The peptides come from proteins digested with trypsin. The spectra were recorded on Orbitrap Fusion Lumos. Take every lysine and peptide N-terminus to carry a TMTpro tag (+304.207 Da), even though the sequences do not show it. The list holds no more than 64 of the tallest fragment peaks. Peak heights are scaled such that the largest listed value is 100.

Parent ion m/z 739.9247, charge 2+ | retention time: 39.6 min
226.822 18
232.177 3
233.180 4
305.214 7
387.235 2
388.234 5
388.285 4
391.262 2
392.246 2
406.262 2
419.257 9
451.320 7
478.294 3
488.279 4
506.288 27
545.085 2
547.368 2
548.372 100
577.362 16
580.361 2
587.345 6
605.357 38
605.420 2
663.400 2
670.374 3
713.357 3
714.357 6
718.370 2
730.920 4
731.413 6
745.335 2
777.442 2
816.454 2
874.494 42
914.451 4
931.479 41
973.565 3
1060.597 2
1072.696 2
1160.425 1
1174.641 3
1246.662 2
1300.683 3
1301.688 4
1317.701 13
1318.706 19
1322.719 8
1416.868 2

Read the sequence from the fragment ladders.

In neutral form, the 2+ precursor at m/z 739.9247 has a mass of 1477.835 Da.

y series, C-terminal end first, starting from the mass of water plus a proton (19.018):
y1 451.320: +432.302 = K(+304.21)
y2 548.372: +97.052 = P
y3 663.400: +115.028 = D
y4 777.442: +114.042 = N
y5 874.494: +97.052 = P
y6 973.565: +99.071 = V
y7 1060.597: +87.032 = S
Intact peptide (MH+) less the final y ion: 418.25 = N with the terminal +304.21

Beginning at a proton (1.007), read the b ions from the N-terminus:
b1 419.257: +418.250 = N with the terminal +304.21
b2 506.288: +87.031 = S
b3 605.357: +99.069 = V
b5 816.454: +211.097 = perhaps N + P (order unknown)
b6 931.479: +115.025 = D
From the last b ion to the whole peptide (MH+ - H2O): 529.35 = perhaps K(+304.21) + P (order unknown)

NSVPNDPK is the matched peptide, and its calculated mass is 1477.839 Da.

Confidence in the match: 99%
Ions assigned:
* 548.372 = y2+
* 874.494 = y5+
* 931.479 = b6+
* 605.357 = b3+
* 506.288 = b2+
* 577.362 = a3+
* 419.257 = b1+
* 451.320 = y1+
* 305.214 = tag ion
* 587.345 = b3-H2O+
* 731.413 = precursor-NH3++
* 488.279 = b2-H2O+
* 914.451 = b6-NH3+
* 730.920 = precursor-H2O++
* 478.294 = a2+
* 973.565 = y6+
* 663.400 = y3+
* 1060.597 = y7+
* 816.454 = b5+
* 777.442 = y4+
* 391.262 = a1+